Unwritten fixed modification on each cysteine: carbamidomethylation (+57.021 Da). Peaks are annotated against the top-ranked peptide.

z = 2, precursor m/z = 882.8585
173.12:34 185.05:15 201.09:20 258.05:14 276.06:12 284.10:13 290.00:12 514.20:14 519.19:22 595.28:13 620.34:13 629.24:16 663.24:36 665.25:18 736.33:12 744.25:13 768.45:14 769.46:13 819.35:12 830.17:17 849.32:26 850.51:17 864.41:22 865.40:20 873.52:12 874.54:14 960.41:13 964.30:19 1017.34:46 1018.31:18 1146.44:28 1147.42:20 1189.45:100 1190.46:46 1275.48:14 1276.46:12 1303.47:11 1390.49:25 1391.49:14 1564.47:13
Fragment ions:
173.12 a2
185.05 y1
201.09 b2
514.20 y4
629.24 y5
744.25 y6
960.41 y8
1017.34 y9
1018.31 y9 isotope
1146.44 y10
1147.42 y10 isotope
1275.48 y11
1276.46 y11 isotope
1564.47 y13
Leading candidate: TVECEEGSEDDESLR[Label:13C(6)15N(4)]
Conf.: near certain
Modifications: a heavy SILAC label on R15; Calculated mass: 1763.7031 Da; Share of listed intensity explained: 34%; Bonds covered: 9 of 14; Organism: Homo sapiens; Order taken from the database: T1-V2, E3-C4, S8-E9, E12-L14

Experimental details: The sample originates from Homo sapiens. The measurements were made on Orbitrap Fusion. The fragment scans are low resolution (about ±0.5 m/z).